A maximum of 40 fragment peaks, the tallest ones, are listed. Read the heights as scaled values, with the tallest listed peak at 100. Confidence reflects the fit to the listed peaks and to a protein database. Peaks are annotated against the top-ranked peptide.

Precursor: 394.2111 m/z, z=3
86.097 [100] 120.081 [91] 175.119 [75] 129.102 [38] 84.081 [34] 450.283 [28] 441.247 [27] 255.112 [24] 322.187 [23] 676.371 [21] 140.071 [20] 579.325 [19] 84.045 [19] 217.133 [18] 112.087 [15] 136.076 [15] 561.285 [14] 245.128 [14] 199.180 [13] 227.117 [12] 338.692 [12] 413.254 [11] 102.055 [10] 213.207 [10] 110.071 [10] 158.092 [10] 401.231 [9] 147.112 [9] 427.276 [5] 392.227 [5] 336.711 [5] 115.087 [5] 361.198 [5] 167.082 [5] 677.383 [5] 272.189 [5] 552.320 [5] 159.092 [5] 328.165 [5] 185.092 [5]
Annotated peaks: 175.119: y1, 322.187: y2, 450.283: y3, 579.325: y4, 676.371: y5, 338.692: y5^2+, 158.092: y1-17, 217.133: y3-17^2+, 84.045: imm. E-18, 84.081: imm. K-17, 86.097: imm. L/I, 102.055: imm. E, 112.087: imm. R-17, 120.081: imm. F, 136.076: imm. Y
Candidate sequences:
1) MPYIPEKFR, 99%
Mass error: +0.4 ppm | Matched intensity: 64% | Backbone bonds with an ion: 5 of 8 | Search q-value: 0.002 | Precursor neutral mass: 1179.611 Da | Order not shown by the fragments: M1-I4

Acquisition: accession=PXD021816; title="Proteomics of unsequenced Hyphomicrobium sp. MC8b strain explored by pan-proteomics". The origin of the sample is Hyphomicrobium sp. MC8b. Experimental condition: strain: MC8b; material: cells; medium: mineral minimal medium; time: exponential phase; genome: PRJEB40967. Digestion enzyme: trypsin. Data acquired on Q Exactive HF.